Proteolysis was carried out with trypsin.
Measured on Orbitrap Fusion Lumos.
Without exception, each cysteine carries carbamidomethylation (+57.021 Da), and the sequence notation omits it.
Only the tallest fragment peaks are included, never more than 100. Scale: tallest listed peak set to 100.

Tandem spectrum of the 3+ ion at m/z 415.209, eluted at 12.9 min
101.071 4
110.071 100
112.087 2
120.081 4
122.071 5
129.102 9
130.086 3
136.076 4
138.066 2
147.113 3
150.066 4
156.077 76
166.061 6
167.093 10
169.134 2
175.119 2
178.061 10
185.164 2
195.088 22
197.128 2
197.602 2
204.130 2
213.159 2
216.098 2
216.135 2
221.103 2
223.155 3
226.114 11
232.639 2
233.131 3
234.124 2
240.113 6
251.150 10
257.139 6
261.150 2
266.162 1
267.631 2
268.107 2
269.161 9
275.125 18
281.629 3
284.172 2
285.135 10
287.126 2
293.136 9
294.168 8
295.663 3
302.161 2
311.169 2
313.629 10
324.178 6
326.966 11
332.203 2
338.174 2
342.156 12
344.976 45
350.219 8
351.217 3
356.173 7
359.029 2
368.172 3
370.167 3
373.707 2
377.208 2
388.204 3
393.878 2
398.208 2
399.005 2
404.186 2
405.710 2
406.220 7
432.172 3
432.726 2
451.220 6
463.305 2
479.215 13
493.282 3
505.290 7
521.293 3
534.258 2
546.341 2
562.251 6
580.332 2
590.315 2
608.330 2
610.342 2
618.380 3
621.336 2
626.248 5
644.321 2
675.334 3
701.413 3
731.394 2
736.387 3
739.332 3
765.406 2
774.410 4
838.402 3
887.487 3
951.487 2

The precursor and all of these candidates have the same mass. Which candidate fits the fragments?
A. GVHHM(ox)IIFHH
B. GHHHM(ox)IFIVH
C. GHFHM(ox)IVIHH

The answer is C. Matched b and y ion counts: 3 for A, 2 for B and 15 for C.

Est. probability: 99%
Fragment ions:
m/z 110.071: Imm-H
m/z 120.081: Imm-F
m/z 138.066: y1-H2O
m/z 156.077: y1
m/z 167.093: a2
m/z 185.164: int IV-CO
m/z 195.088: b2
m/z 213.159: int IV
m/z 223.155: int IH-CO
m/z 240.113: b4++
m/z 251.150: int IH
m/z 257.139: int HF-CO
m/z 275.125: y2-H2O
m/z 285.135: int HF
m/z 293.136: y2
m/z 313.629: b5++
m/z 342.156: b3
m/z 350.219: int VIH
m/z 370.167: b6++
m/z 393.878: precursor-CH4SO+++
m/z 406.220: y3
m/z 432.172: int FHM(ox)
m/z 451.220: a4
m/z 463.305: int IVIH
m/z 479.215: b4
m/z 505.290: y4
m/z 562.251: b5-CH4SO
m/z 626.248: b5
m/z 675.334: b6-CH4SO
m/z 701.413: y6-CH4SO
m/z 739.332: b6
m/z 765.406: y6
m/z 774.410: b7-CH4SO
m/z 838.402: b7
m/z 887.487: b8-CH4SO
m/z 951.487: b8